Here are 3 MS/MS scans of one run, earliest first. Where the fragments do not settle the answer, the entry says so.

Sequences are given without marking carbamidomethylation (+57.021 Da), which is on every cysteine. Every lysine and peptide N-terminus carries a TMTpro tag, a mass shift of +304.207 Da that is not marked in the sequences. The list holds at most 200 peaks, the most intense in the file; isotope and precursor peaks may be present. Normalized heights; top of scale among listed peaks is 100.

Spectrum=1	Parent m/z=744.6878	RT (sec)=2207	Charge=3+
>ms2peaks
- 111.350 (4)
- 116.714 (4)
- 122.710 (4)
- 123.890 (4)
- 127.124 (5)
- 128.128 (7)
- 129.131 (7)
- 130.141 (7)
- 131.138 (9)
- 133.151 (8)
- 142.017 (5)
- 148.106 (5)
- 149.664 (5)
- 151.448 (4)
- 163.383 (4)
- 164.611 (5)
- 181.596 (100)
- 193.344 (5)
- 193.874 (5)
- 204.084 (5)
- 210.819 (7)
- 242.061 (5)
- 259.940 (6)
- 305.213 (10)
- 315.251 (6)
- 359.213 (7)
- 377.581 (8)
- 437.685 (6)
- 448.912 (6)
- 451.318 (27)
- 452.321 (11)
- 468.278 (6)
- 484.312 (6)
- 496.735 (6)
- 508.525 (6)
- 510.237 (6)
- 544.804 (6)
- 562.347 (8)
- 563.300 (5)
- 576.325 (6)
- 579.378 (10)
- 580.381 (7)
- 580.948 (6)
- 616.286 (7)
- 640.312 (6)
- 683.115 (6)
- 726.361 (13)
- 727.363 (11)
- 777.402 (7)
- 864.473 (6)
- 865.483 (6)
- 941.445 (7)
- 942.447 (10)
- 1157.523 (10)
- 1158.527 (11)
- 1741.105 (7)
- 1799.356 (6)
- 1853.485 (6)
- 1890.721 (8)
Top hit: YEESQSELES[Phospho]SQK [weak, 55%] or YEESQSELESS[Phospho]QK [weak, 45%]
Localization is not certain.
Fragment ions, assuming the first:
ion	m/z
reporter	127.124
reporter	128.128
reporter	129.131
reporter	130.141
reporter	131.138
reporter	133.151
cleaved tag	305.213
y1+	451.318
y1+ isotope	452.321
b1+	468.278
y2-NH3+	562.347
y2+	579.378
y2+ isotope	580.381
b3+	726.361
b3+ isotope	727.363
y5-H3PO4+	864.473
y5-H3PO4+ isotope	865.483
b5+	941.445
b7+	1157.523
b7+ isotope	1158.527

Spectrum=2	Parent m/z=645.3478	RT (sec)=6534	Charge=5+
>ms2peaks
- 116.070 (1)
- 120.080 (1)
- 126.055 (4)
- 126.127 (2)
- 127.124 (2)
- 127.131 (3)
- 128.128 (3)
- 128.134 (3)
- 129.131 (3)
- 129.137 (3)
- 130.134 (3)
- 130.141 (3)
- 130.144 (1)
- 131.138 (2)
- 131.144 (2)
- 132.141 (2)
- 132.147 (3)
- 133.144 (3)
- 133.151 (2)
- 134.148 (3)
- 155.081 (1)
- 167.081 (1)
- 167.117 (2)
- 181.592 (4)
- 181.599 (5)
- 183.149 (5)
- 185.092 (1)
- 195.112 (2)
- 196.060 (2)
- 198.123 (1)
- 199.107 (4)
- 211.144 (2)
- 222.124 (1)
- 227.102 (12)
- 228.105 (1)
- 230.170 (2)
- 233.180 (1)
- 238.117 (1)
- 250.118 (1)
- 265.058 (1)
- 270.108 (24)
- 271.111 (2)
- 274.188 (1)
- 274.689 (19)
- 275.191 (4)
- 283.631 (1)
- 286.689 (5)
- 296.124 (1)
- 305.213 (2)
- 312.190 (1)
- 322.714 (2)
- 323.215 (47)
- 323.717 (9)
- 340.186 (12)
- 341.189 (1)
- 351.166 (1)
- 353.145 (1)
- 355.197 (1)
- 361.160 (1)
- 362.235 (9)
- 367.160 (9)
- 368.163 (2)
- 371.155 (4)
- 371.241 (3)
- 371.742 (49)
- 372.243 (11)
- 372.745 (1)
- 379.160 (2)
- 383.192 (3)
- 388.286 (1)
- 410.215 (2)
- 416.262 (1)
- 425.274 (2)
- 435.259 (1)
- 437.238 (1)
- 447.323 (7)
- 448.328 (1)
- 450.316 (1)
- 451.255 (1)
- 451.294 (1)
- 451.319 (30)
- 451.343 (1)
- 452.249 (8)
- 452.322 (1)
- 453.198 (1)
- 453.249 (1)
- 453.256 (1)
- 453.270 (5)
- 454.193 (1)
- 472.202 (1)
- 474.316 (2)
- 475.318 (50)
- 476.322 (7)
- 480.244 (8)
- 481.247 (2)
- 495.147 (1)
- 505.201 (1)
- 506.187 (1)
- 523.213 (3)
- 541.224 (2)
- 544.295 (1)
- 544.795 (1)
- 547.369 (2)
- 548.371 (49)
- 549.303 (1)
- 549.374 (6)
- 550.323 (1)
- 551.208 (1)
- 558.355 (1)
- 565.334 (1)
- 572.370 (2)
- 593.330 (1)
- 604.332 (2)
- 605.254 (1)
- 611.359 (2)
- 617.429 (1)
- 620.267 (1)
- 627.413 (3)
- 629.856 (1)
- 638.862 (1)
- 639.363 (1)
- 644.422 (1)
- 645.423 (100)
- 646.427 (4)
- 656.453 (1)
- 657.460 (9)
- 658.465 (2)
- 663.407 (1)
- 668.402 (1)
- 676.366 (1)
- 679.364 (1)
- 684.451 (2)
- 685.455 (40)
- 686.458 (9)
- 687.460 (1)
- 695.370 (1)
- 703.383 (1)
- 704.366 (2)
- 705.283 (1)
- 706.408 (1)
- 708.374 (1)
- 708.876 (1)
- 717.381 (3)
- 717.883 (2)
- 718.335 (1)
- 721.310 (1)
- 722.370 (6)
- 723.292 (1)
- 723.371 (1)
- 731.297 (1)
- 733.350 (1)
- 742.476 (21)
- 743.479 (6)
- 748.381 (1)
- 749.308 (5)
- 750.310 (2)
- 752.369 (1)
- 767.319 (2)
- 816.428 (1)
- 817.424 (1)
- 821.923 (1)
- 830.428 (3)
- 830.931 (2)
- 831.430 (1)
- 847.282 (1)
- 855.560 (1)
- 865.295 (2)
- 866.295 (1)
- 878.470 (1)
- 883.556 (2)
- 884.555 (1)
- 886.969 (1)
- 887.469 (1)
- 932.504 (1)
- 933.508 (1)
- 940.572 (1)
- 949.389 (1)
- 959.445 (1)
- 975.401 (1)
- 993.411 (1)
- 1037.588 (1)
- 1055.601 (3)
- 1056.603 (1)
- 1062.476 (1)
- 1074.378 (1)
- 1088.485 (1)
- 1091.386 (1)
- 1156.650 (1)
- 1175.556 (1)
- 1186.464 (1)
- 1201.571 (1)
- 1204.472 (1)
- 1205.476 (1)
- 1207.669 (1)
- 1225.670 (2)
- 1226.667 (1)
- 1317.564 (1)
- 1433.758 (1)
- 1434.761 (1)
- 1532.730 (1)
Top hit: GIPLPTGDTS[Phospho]PEPELLPGDPLPPPK [very strong, 98%]
Bonds covered: 14 of 24
Fragment ions:
ion	m/z
reporter	126.127
reporter	127.124
reporter	127.131
reporter	128.128
reporter	128.134
reporter	129.131
reporter	129.137
reporter	130.134
reporter	130.141
reporter	130.144
reporter	131.138
reporter	131.144
reporter	132.141
reporter	132.147
reporter	133.144
reporter	133.151
reporter	134.148
int. PG	155.081
int. PP-CO	167.117
int. IP-CO	183.149
int. PP	195.112
int. PT	199.107
int. IP	211.144
int. PE	227.102
int. PE isotope	228.105
int. S[Phospho]P	265.058
int. PGD	270.108
int. PGD isotope	271.111
y2++	274.689
y2++ isotope	275.191
cleaved tag	305.213
int. LPT	312.190
y3++	323.215
y3++ isotope	323.717
int. PEL	340.186
int. PEL isotope	341.189
b1+	362.235
int. PGDP	367.160
int. PGDP isotope	368.163
int. PTGD	371.155
y4++	371.742
y4++ isotope	372.243
y4++ 2nd isotope	372.745
int. LPGD	383.192
a2+	447.323
a2+ isotope	448.328
y1+	451.319
y1+ isotope	452.322
int. PEPE	453.198
int. PELL	453.270
int. PTGDT	472.202
b2+	475.318
b2+ isotope	476.322
int. PGDPL	480.244
int. PGDPL isotope	481.247
int. TS[Phospho]PE	495.147
y2+	548.371
y2+ isotope	549.374
int. PELLP	550.323
b3+	572.370
y9++	611.359
y3-H2O+	627.413
a4+	657.460
a4+ isotope	658.465
int. PEPELL	679.364
b4+	685.455
b4+ isotope	686.458
b4+ 2nd isotope	687.460
y4+	742.476
y4+ isotope	743.479
y5+	855.560
b6+	883.556
b6+ isotope	884.555
b7+	940.572
b8-H2O+	1037.588
b8+	1055.601
b8+ isotope	1056.603
b9+	1156.650
b10-H3PO4+	1225.670
b10-H3PO4+ isotope	1226.667

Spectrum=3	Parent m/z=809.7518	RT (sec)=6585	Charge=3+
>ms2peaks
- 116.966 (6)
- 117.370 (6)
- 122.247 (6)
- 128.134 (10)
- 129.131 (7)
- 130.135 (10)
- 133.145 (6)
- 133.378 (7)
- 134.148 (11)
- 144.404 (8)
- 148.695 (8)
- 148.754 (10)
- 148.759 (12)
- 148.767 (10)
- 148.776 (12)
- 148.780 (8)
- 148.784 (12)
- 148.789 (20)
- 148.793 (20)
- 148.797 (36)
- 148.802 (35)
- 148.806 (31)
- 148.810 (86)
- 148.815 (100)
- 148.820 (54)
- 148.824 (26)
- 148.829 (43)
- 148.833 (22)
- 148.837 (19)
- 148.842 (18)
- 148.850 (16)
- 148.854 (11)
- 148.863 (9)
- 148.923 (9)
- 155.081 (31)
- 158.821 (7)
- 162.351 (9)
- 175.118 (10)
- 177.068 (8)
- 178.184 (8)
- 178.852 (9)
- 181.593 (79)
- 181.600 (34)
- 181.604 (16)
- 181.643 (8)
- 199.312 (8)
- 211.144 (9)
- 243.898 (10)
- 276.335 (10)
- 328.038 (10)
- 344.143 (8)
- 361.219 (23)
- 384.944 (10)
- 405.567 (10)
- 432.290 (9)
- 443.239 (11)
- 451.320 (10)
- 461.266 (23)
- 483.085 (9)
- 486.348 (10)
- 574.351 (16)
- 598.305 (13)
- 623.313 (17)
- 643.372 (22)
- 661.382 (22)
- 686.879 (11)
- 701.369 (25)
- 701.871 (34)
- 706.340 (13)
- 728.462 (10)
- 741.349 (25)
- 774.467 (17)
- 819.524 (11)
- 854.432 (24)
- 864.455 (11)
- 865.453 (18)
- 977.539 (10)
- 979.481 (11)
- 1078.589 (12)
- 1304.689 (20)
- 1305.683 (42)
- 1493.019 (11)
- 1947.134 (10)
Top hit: SS[Phospho]ISIPGPPETLQIFDVSR [moderate, 65%] or S[Phospho]SISIPGPPETLQIFDVSR [very weak, 30%]
Localization is not certain.
Fragment ions, assuming the first:
ion	m/z
reporter	128.134
reporter	129.131
reporter	130.135
reporter	133.145
reporter	134.148
y1+	175.118
y3+	361.219
b2-H3PO4+	461.266
b3-H3PO4+	574.351
y5+	623.313
b4-H3PO4+	661.382
y12++	701.369
y12++ isotope	701.871
b4-H2O+	741.349
b5-H3PO4+	774.467
b5-H2O+	854.432
y7+	864.455
y8+	977.539
y9+	1078.589
y11+	1304.689

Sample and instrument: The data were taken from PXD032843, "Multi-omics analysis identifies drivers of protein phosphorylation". Taxon: Mus musculus. The sample: strain: Collaborative Cross strains (mixed in multiplex); material: heart; treatment: fasted 6 hours; extract: Fe-NTA phosphopeptide enrichment; multiplexed samples: male and female mice of 58 Collaborative Cross strains plus pooled reference. Protein cleavage by trypsin. The technique used to fragment the peptides was HCD.